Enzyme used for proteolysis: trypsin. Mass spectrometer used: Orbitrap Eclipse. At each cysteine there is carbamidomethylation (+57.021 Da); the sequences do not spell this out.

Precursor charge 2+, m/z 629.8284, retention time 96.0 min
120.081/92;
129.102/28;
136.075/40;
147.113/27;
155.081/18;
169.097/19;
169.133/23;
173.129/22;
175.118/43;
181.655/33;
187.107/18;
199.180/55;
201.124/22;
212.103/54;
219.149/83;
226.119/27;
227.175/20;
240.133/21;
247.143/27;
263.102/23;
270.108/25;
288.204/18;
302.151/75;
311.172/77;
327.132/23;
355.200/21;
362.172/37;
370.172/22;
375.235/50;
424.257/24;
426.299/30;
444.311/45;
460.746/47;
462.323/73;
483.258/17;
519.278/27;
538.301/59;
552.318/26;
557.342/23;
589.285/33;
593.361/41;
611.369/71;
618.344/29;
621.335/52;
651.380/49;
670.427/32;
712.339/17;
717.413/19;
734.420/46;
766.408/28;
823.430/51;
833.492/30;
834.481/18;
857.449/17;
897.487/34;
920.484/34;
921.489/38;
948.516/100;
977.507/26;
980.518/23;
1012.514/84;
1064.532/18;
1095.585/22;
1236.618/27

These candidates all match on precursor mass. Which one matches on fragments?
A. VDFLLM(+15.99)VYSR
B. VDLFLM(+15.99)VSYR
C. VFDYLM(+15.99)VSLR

Answer: C, VFDYLM(+15.99)VSLR. Compare the matched b and y ions: 3 for A, 2 for B and 10 for C.

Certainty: secure
Interpreted peaks:
m/z 175.118: y1
m/z 288.204: y2
m/z 375.235: y3
m/z 621.335: y5
m/z 311.172: y5^2+
m/z 734.420: y6
m/z 897.487: y7
m/z 1012.514: y8
m/z 247.143: b2
m/z 362.172: b3
m/z 557.342: y5-64
m/z 670.427: y6-64
m/z 833.492: y7-64
m/z 948.516: y8-64
m/z 1095.585: y9-64
m/z 219.149: a2
m/z 120.081: imm(F)
m/z 136.075: imm(Y)
Apparently also in the isolation window: ILPNVITASGPGDLYTVR, 3+, precursor 629.35. Ions: b2 227.175, y4 538.301, y5 651.380, y6 766.408, y7 823.430, y8 920.484, y9 977.507, y10 1064.532, y12 1236.618